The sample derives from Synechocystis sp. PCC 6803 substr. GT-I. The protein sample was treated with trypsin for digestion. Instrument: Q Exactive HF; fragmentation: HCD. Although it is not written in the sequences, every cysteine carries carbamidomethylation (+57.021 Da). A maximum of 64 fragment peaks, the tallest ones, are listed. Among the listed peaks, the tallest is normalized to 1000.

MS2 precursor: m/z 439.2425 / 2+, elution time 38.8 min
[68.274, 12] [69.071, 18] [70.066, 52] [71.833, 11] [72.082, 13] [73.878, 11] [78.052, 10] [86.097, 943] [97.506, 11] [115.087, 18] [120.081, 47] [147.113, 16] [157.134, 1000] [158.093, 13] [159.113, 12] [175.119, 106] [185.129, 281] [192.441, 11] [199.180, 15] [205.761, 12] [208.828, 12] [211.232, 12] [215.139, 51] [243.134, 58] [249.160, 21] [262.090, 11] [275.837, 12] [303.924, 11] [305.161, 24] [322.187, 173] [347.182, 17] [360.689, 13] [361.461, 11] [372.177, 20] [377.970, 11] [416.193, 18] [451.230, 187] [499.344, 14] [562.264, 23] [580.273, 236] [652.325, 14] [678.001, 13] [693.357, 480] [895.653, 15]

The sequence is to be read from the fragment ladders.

Precursor m/z 439.2425 at 2+ works out to 876.470 Da neutral mass.

Starting from water plus a proton (19.018), the y series reads from the C-terminus:
y1 175.119: +156.101 = R
y2 322.187: +147.068 = F
y3 451.230: +129.043 = E
y4 580.273: +129.043 = E
y5 693.357: +113.084 = L/I
The last y ion falls 184.12 short of MH+, which corresponds to perhaps A + L/I (order unknown)

Reading, N- to C-terminus: {184.12}LEEFR (unresolved stretches are given as masses). Any L could be I.

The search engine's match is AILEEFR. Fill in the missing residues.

- AI: calculated 184.121, observed 184.12
Total: 876.471 Da calculated, 876.470 Da from the precursor.

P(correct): 99%
Identified fragments: 86.10 is immonium L/I, 120.08 is immonium F, 157.13 is a2, 158.09 is y1-NH3, 175.12 is y1, 185.13 is b2, 215.14 is int. LE-CO, 243.13 is int. LE, 305.16 is y2-NH3, 322.19 is y2, 347.18 is y5²⁺, 372.18 is int. LEE, 451.23 is y3, 562.26 is y4-H2O, 580.27 is y4, 693.36 is y5